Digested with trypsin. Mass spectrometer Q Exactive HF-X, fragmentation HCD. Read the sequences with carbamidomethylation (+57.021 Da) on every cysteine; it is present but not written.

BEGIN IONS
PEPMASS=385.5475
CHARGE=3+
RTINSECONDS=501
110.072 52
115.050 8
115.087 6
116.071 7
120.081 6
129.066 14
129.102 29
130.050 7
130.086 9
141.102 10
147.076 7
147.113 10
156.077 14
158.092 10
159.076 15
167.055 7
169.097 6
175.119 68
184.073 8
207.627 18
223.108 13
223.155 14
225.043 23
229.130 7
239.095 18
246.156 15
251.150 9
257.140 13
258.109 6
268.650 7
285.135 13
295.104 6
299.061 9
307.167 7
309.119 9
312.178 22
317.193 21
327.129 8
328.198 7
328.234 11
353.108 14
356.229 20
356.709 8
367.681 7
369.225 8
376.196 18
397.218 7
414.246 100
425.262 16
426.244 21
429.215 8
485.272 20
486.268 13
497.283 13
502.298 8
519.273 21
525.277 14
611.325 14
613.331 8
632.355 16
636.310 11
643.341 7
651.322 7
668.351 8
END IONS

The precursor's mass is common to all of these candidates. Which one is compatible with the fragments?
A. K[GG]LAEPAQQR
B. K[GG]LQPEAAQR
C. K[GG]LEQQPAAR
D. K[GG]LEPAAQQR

C fits best. Matching b and y ions: 2 for A, 2 for B, 9 for C and 3 for D.

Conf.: confident, 99%
Fragment ions:
mz,ion
175.119,y1
246.156,y2
317.193,y3
414.246,y4
207.627,y4^2+
356.229,b2
485.272,b3
613.331,b4
307.167,b4^2+
158.092,y1-17
229.130,y2-17
397.218,y4-17
525.277,y5-17
328.234,a2